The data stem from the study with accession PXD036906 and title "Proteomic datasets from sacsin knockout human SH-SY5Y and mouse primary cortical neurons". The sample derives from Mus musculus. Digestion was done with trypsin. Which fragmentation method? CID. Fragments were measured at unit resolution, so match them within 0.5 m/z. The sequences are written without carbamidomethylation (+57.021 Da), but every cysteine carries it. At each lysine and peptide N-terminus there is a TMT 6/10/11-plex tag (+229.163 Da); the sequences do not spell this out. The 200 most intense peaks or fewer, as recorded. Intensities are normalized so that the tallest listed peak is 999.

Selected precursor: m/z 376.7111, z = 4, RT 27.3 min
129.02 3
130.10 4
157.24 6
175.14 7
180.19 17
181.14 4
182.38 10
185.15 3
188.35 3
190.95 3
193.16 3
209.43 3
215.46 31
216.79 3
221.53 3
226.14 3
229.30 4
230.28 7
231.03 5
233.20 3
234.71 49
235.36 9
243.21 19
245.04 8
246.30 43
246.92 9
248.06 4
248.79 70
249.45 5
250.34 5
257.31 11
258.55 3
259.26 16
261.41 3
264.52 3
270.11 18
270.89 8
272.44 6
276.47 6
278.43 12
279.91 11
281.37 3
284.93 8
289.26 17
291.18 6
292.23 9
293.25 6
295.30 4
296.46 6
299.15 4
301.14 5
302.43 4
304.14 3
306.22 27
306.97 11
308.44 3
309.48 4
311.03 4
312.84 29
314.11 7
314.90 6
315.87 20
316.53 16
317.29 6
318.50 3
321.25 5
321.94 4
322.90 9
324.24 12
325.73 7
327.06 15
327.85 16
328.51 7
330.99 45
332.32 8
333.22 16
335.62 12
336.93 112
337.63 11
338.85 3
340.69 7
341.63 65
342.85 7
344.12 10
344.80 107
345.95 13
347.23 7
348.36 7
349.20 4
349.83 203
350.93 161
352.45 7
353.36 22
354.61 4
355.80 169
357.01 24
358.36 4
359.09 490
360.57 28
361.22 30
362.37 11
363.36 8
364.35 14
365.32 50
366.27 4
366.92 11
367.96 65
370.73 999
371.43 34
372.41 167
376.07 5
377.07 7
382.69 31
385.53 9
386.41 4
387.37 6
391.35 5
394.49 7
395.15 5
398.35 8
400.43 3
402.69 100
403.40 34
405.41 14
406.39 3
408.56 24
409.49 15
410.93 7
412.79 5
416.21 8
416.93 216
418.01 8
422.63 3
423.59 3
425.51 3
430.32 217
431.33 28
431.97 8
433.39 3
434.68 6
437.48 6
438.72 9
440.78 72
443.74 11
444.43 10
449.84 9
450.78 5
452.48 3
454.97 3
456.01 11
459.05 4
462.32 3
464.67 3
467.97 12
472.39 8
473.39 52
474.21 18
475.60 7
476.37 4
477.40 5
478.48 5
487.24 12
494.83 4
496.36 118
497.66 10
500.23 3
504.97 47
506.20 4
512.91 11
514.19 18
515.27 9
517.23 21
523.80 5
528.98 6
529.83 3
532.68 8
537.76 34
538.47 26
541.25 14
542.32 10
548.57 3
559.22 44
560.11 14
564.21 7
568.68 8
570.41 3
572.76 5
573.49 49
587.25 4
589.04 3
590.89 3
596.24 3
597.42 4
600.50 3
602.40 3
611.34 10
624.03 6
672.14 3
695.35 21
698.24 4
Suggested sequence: EHQAHLEALAR
Estimated confidence: almost certain
Alternatives: none
PTMs: only the fixed ones
Elemental formula: C62[13C]4H107N20[15N]O19
Theoretical neutral mass: 1502.8157 Da
Backbone bonds with an ion: 7 of 10
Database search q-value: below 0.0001
Taxon: Mus musculus
Neutral mass: 1502.815 Da
Annotation: 246.30 is y2, 336.93 is y6(2+), 359.09 is y3 or b1, 372.41 is precursor-18(4+), 416.93 is b5(2+), 430.32 is y4, 431.33 is y4 13C, 440.78 is y8(2+), 473.39 is b6(2+), 504.97 is y9(2+), 537.76 is b7(2+), 559.22 is y5, 560.11 is y5 13C, 695.35 is b4